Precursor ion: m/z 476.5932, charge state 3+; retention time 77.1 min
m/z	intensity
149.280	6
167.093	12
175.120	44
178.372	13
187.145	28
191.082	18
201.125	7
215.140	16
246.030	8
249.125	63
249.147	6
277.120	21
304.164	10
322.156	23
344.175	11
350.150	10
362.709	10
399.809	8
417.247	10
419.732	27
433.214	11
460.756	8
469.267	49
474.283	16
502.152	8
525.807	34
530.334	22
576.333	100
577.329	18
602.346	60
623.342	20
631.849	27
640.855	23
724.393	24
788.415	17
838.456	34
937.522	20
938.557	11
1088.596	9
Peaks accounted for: 175.120 -> y1; 304.164 -> y2; 417.247 -> y3; 530.334 -> y4; 362.709 -> y5(2+); 838.456 -> y6; 419.732 -> y6(2+); 937.522 -> y7; 469.267 -> y7(2+); 525.807 -> y8(2+); 576.333 -> y9(2+); 640.855 -> y10(2+); 277.120 -> b2; 460.756 -> y7-NH3(2+); 631.849 -> y10-H2O(2+); 249.125 -> a2; 187.145 -> int. TL-CO; 215.140 -> int. TL
Sequences that fit: {"FETLVNH[Carbamidomethyl]LIER": 0.90}
Modifications: carbamidomethylation on H7 | Calculated mass: 1426.7569 Da | Intensity explained: 63% | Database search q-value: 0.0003 | Observed mass: 1426.758 Da | Residues whose order the peaks leave open: none

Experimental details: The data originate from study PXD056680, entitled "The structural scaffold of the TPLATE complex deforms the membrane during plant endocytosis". The biological material was derived from Arabidopsis thaliana. The digest was prepared with trypsin.